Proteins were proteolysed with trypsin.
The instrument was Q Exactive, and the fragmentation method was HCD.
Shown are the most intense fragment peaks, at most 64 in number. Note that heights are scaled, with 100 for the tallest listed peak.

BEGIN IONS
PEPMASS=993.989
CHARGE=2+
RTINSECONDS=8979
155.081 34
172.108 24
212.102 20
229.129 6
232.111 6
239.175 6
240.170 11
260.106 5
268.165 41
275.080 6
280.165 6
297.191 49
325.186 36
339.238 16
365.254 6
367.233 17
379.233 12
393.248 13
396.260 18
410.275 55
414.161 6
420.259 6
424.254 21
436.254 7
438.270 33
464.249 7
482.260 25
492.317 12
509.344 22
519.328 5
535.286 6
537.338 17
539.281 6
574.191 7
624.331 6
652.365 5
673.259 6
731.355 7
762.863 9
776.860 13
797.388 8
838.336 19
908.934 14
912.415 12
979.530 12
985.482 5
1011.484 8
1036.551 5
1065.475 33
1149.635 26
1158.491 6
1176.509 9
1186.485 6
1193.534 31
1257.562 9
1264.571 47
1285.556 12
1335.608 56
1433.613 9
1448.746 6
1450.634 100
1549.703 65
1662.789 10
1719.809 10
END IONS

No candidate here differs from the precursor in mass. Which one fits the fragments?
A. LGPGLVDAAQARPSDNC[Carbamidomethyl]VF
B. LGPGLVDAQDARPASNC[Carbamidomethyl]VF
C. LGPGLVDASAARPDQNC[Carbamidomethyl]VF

Best fit: A
A count of matched b and y ions gives 17 for A, 13 for B and 13 for C.

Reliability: confident, 99%
Fragment matches:
ion	m/z
GP internal	155.081
GPG internal	212.102
C[Carbamidomethyl]V-CO internal	232.111
a3	240.170
C[Carbamidomethyl]V internal	260.106
b3	268.165
NC[Carbamidomethyl] internal	275.080
a4	297.191
b4	325.186
PGLV internal	367.233
a5	410.275
PSDN internal	414.161
b5-H2O	420.259
b5	438.270
PGLVD internal	482.260
a6	509.344
b6-H2O	519.328
b6	537.338
PSDNC[Carbamidomethyl] internal	574.191
b7	652.365
PSDNC[Carbamidomethyl]V internal	673.259
y7	838.336
y17^2	908.934
prec-NH3^2	985.482
y9	1065.475
b12	1149.635
y10-NH3	1176.509
y10	1193.534
y11	1264.571
y12	1335.608
y13-NH3	1433.613
b15	1448.746
y13	1450.634
y14	1549.703
y15	1662.789
y16	1719.809